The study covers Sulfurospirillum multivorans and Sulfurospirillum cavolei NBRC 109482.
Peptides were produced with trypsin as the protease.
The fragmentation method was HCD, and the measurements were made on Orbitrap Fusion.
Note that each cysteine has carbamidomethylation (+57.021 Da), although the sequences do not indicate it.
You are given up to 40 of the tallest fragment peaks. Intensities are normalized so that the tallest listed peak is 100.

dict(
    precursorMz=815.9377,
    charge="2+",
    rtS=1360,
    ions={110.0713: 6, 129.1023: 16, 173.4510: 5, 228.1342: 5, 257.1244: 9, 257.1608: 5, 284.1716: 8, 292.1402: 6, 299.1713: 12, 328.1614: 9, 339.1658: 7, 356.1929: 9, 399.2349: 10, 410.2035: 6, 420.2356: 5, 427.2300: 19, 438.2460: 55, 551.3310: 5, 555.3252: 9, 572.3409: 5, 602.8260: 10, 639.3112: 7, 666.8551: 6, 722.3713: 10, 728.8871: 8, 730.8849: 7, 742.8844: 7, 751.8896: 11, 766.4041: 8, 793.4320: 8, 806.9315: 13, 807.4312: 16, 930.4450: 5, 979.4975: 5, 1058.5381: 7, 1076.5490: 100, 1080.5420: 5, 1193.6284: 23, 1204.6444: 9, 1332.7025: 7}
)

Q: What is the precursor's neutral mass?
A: The neutral mass is 1629.861 Da, from (m/z − 1.00728) × 2.

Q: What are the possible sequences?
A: VAQGAKPGEGGQLPGHK, probability 0.99

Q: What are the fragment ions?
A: 110.0713 [imm H] | 129.1023 [y1-H2O+] | 257.1244 [internal AQG] | 257.1608 [internal GAK] | 284.1716 [y2+] | 292.1402 [internal PGH] | 299.1713 [b3+] | 328.1614 [internal AQGA] | 339.1658 [b4-NH3+] | 356.1929 [b4+] | 399.2349 [a5+] | 410.2035 [b5-NH3+] | 420.2356 [y4-H2O+] | 427.2300 [b5+] | 438.2460 [y4+] | 551.3310 [y5+] | 555.3252 [b6+] | 602.8260 [y12++] | 666.8551 [y14++] | 722.3713 [y15-NH3++] | 730.8849 [y15++] | 742.8844 [b16++] | 766.4041 [y16++] | 793.4320 [y8+] | 806.9315 [precursor-H2O++] | 807.4312 [precursor-NH3++] | 979.4975 [y10+] | 1058.5381 [y11-H2O+] | 1076.5490 [y11+] | 1080.5420 [b12+] | 1193.6284 [b13+] | 1204.6444 [y12+] | 1332.7025 [y14+]

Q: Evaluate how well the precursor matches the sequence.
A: The theoretical m/z is 815.9366, which gives an error of +1.3 ppm.